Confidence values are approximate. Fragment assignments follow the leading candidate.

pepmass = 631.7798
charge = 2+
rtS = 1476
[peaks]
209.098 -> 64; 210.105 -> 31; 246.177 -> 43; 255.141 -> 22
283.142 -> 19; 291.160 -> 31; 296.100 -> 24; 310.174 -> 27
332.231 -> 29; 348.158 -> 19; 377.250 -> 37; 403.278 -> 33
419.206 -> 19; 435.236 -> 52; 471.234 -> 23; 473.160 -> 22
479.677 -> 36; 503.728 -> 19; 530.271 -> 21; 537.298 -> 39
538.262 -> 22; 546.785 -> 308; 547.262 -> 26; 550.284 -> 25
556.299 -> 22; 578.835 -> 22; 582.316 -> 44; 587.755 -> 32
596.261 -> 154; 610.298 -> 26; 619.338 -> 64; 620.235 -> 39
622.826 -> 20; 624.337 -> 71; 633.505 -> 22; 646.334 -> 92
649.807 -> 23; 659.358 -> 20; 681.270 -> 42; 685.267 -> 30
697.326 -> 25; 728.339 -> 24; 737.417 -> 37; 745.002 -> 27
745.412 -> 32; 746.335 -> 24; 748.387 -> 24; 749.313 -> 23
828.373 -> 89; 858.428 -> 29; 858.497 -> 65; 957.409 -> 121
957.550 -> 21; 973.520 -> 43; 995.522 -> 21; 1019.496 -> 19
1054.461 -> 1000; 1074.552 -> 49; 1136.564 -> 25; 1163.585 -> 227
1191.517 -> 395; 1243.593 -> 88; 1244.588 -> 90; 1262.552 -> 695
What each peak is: 435.236 is y3 +YPR | 697.326 is y5 +DF | 828.373 is y6 +M | 957.409 is y7 +E | 1054.461 is y8 +P | 1191.517 is y9 +H | 596.261 is y9++ | 681.270 is b6 | 255.141 is y2-NH3 | 587.755 is y9-NH3++ | 1262.552 is p | 620.235 is int PEMDF
Candidate: AHPEMDFYPR 99%
PTMs: none
Monoisotopic mass: 1261.5550 Da
Error: -7.9 ppm
Bonds covered: 7 of 9
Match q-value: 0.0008
Precursor neutral mass: 1261.545 Da
Stretches of unproven order: Y8-R10

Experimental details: Cleaved with trypsin.